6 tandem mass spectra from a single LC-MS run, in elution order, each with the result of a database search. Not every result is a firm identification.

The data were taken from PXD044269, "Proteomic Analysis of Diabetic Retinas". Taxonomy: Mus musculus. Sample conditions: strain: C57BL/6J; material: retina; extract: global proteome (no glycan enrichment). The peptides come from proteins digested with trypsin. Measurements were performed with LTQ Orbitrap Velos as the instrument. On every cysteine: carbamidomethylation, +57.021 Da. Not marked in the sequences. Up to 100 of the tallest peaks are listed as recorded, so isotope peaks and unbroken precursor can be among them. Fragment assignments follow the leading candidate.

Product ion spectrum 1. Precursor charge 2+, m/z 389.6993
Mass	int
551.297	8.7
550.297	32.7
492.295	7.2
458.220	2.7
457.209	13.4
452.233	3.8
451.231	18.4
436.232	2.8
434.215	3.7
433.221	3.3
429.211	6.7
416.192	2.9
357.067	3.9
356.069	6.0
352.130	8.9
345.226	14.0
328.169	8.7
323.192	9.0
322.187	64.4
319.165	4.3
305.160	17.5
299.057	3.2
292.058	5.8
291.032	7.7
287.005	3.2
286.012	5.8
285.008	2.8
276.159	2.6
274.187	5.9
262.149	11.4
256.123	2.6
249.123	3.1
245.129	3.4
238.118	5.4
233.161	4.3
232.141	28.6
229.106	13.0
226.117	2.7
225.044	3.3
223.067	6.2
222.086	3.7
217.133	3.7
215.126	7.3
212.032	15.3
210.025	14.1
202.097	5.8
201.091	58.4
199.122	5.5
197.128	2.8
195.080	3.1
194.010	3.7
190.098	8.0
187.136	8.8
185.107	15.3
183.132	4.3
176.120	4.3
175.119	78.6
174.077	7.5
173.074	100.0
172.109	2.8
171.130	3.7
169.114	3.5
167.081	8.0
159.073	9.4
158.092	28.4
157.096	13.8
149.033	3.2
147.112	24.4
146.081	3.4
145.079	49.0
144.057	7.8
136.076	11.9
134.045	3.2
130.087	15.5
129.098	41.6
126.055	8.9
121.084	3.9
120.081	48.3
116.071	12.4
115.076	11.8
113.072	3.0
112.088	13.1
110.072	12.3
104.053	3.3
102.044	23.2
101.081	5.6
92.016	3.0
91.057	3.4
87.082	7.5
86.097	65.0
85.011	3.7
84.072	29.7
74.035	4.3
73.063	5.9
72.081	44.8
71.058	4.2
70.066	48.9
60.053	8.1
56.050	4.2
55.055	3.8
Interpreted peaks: no assignments
ID: no peptide assigned
Precursor neutral mass: 777.384 Da

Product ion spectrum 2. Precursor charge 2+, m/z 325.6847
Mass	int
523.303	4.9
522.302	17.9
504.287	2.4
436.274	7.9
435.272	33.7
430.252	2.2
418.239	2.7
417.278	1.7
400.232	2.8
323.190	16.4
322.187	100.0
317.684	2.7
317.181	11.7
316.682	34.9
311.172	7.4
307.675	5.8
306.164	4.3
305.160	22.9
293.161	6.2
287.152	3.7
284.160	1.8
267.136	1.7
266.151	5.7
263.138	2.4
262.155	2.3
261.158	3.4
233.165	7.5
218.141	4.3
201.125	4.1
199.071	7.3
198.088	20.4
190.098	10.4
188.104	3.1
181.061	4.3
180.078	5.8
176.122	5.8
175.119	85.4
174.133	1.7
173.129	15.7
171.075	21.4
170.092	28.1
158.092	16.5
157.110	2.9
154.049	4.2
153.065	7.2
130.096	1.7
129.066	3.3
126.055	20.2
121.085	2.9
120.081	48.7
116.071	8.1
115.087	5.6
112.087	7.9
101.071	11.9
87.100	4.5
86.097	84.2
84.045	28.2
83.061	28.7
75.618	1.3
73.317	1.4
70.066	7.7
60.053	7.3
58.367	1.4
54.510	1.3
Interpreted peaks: no assignments
ID: unknown
Precursor neutral mass: 649.355 Da

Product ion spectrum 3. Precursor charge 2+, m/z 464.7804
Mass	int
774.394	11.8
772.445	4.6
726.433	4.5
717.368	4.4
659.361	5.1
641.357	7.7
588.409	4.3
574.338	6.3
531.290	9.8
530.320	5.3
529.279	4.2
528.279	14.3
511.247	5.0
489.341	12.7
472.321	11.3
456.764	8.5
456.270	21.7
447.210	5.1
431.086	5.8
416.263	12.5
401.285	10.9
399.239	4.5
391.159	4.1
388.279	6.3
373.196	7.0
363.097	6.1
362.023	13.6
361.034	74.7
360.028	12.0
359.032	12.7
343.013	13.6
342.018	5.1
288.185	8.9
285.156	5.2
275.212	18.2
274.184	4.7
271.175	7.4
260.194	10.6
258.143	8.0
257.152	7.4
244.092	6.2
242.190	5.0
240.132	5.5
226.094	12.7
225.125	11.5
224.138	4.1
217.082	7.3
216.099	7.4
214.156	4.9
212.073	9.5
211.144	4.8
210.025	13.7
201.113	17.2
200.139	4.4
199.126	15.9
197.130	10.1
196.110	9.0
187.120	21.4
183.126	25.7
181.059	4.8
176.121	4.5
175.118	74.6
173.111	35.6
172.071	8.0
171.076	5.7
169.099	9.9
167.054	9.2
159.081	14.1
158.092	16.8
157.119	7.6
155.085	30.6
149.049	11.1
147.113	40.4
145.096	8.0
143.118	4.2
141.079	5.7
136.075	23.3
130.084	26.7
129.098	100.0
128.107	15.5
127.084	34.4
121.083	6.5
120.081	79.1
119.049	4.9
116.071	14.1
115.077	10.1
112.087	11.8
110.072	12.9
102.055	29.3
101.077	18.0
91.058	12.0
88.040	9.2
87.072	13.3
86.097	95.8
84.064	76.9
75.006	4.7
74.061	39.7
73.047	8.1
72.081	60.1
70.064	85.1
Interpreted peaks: no assignments
ID: no confident match
Precursor neutral mass: 927.546 Da

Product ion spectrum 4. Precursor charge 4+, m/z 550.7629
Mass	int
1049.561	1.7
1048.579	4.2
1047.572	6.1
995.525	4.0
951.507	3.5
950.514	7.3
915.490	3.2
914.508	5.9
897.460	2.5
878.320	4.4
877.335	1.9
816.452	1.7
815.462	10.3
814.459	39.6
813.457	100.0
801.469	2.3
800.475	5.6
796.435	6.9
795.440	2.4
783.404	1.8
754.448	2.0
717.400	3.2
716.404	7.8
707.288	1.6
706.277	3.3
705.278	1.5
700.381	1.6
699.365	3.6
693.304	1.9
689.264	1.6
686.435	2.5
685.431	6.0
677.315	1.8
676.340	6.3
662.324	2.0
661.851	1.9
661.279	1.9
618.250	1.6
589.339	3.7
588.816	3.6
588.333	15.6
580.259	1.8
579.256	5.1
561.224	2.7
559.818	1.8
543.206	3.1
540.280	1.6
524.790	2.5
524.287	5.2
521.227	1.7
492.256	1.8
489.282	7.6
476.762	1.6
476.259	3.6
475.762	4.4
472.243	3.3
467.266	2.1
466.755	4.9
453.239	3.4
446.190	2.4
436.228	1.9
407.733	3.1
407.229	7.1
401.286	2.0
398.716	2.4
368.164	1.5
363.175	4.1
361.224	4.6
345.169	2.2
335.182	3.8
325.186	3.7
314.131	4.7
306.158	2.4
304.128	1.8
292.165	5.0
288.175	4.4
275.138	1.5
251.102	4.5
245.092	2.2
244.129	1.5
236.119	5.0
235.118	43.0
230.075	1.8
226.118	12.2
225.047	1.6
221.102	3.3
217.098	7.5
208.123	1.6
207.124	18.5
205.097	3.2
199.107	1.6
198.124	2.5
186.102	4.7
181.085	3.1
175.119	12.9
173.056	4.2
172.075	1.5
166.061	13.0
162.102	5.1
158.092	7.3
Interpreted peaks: no assignments
ID: none found
Precursor neutral mass: 2199.022 Da

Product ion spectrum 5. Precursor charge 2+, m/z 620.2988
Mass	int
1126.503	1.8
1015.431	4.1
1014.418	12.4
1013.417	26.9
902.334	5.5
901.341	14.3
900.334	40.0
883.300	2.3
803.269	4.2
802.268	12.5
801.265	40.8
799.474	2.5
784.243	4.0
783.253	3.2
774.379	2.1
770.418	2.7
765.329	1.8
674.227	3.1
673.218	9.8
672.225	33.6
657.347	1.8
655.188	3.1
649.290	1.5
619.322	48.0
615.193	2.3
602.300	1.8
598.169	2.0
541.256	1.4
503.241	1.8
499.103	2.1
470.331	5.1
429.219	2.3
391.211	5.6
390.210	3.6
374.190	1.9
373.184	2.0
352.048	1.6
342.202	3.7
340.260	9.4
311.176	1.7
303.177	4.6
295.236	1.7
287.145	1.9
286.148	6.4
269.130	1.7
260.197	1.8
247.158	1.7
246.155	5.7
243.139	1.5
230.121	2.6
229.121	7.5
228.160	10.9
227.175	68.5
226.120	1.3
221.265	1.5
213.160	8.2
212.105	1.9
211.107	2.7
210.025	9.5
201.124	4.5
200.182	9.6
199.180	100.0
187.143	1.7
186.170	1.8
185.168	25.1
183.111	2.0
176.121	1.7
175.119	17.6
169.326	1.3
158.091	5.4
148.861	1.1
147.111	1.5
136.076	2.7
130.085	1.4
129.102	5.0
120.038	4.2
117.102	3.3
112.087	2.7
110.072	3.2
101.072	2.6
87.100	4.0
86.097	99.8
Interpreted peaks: no assignments
ID: no reliable match
Precursor neutral mass: 1238.583 Da

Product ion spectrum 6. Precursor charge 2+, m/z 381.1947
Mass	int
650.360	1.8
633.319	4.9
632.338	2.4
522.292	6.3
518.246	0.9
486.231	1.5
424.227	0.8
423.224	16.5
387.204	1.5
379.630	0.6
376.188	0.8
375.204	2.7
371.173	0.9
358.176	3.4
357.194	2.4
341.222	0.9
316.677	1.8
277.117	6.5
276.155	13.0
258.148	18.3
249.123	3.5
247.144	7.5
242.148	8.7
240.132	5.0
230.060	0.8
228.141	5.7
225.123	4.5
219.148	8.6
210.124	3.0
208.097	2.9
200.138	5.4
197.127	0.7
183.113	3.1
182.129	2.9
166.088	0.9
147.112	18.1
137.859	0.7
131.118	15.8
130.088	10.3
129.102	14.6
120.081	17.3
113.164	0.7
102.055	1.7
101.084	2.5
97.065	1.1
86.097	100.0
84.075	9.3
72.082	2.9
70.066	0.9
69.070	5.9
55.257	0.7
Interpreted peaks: no assignments
ID: unassigned
Precursor neutral mass: 760.375 Da